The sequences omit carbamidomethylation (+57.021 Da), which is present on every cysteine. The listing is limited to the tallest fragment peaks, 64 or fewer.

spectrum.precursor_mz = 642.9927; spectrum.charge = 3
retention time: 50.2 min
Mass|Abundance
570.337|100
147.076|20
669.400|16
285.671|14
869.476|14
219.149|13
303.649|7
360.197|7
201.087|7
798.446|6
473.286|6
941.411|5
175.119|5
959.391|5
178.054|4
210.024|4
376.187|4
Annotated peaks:
- 175.119: y1
- 360.197: y3
- 473.286: y4
- 570.337: y5
- 285.671: y5^2
- 669.400: y6
- 798.446: y7
- 869.476: y8
- 376.187: b3
- 941.411: b8-H2O
- 219.149: a2
- 201.087: internal AE
Proposed peptide: FVEFYGESVAEVPLANR (99%)
Explained intensity: 83% | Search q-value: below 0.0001 | Neutral mass: 1925.956 Da | Order taken from the database: F1-E3, F4-V9, A15-N16

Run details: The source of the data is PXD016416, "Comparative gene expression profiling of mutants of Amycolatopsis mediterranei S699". The sample was sourced from Amycolatopsis mediterranei S699. Experimental condition: material: cells. The proteins had been digested by trypsin. The data come from Q Exactive.